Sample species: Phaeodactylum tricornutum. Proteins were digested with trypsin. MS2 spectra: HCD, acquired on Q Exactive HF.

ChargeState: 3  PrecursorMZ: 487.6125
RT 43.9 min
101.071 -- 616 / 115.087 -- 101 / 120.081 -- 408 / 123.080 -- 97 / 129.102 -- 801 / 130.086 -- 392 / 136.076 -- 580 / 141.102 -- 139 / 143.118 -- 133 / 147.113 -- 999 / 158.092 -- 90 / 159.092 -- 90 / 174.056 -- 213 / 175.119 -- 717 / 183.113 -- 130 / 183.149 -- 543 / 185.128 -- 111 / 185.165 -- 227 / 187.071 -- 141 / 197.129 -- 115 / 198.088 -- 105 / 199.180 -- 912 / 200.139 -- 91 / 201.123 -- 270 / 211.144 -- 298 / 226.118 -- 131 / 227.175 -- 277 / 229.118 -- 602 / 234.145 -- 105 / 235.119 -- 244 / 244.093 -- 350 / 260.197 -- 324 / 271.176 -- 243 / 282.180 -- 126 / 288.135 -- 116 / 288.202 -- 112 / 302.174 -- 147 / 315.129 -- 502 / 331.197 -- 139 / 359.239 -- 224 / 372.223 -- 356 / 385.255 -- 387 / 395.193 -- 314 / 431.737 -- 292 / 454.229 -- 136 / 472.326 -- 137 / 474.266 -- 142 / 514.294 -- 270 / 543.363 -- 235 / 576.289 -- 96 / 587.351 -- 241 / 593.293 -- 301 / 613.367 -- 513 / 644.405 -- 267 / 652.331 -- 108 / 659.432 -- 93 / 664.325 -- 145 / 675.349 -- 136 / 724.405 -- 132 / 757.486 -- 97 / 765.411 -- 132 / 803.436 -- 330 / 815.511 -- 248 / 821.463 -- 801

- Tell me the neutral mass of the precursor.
  1459.816 Da, the result of (m/z minus 1.00728) times 3.

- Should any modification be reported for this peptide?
  No.

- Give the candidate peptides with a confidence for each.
  LLADQVPHLNNVK
Posterior probability: 99%

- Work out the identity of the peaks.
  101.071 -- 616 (Q immonium) / 115.087 -- 101 (unassigned) / 120.081 -- 408 (unassigned) / 123.080 -- 97 (unassigned) / 129.102 -- 801 (y1-H2O) / 130.086 -- 392 (y1-NH3) / 136.076 -- 580 (unassigned) / 141.102 -- 139 (unassigned) / 143.118 -- 133 (unassigned) / 147.113 -- 999 (y1) / 158.092 -- 90 (unassigned) / 159.092 -- 90 (unassigned) / 174.056 -- 213 (unassigned) / 175.119 -- 717 (unassigned) / 183.113 -- 130 (unassigned) / 183.149 -- 543 (unassigned) / 185.128 -- 111 (unassigned) / 185.165 -- 227 (unassigned) / 187.071 -- 141 (unassigned) / 197.129 -- 115 (unassigned) / 198.088 -- 105 (unassigned) / 199.180 -- 912 (a2) / 200.139 -- 91 (unassigned) / 201.123 -- 270 (unassigned) / 211.144 -- 298 (unassigned) / 226.118 -- 131 (unassigned) / 227.175 -- 277 (b2) / 229.118 -- 602 (unassigned) / 234.145 -- 105 (unassigned) / 235.119 -- 244 (unassigned) / 244.093 -- 350 (unassigned) / 260.197 -- 324 (unassigned) / 271.176 -- 243 (unassigned) / 282.180 -- 126 (unassigned) / 288.135 -- 116 (unassigned) / 288.202 -- 112 (unassigned) / 302.174 -- 147 (unassigned) / 315.129 -- 502 (int ADQ) / 331.197 -- 139 (unassigned) / 359.239 -- 224 (unassigned) / 372.223 -- 356 (unassigned) / 385.255 -- 387 (unassigned) / 395.193 -- 314 (unassigned) / 431.737 -- 292 (unassigned) / 454.229 -- 136 (unassigned) / 472.326 -- 137 (unassigned) / 474.266 -- 142 (y4) / 514.294 -- 270 (unassigned) / 543.363 -- 235 (unassigned) / 576.289 -- 96 (int PHLNN) / 587.351 -- 241 (y5) / 593.293 -- 301 (unassigned) / 613.367 -- 513 (unassigned) / 644.405 -- 267 (unassigned) / 652.331 -- 108 (unassigned) / 659.432 -- 93 (unassigned) / 664.325 -- 145 (unassigned) / 675.349 -- 136 (unassigned) / 724.405 -- 132 (y6) / 757.486 -- 97 (unassigned) / 765.411 -- 132 (unassigned) / 803.436 -- 330 (unassigned) / 815.511 -- 248 (unassigned) / 821.463 -- 801 (y7)

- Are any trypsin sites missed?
  No missed sites.